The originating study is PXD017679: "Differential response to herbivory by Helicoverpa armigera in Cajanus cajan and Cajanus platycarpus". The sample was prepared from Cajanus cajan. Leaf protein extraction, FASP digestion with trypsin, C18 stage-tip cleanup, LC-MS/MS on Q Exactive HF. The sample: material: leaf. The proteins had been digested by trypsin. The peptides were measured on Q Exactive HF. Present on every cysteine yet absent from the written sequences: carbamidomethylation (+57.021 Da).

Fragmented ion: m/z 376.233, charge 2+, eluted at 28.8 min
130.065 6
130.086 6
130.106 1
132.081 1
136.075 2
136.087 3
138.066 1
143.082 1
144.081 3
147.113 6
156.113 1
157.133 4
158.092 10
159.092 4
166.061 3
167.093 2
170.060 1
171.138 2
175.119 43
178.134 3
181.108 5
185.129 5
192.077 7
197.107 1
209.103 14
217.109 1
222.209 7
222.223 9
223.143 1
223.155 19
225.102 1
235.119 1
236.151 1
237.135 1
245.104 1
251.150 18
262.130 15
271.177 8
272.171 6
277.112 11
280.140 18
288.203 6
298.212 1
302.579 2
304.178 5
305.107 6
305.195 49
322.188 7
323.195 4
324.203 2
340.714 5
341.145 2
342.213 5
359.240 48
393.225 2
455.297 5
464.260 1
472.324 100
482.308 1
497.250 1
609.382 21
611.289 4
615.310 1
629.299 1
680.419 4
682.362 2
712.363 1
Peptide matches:
- AAHLALR (99%)
Mods: none; Explained intensity: 76%; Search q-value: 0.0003; Taxon: Cajanus cajan; Neutral mass: 750.451 Da; Order not shown by the fragments: none
Peaks accounted for: 175.119 (y(1)) | 288.203 (y(2)) | 359.240 (y(3)) | 472.324 (y(4)) | 609.382 (y(5)) | 305.195 (y(5)²⁺) | 680.419 (y(6)) | 340.714 (y(6)²⁺) | 143.082 (b(2)) | 280.140 (b(3)) | 393.225 (b(4)) | 464.260 (b(5)) | 158.092 (y(1)-NH3) | 271.177 (y(2)-NH3) | 342.213 (y(3)-NH3) | 455.297 (y(4)-NH3) | 262.130 (b(3)-H2O) | 157.133 (internal-LA-CO) | 181.108 (internal-AH-CO) | 185.129 (internal-LA) | 209.103 (internal-AH) | 223.155 (internal-HL-CO) | 251.150 (internal-HL) | 298.212 (internal-LAL) | 322.188 (internal-AHL)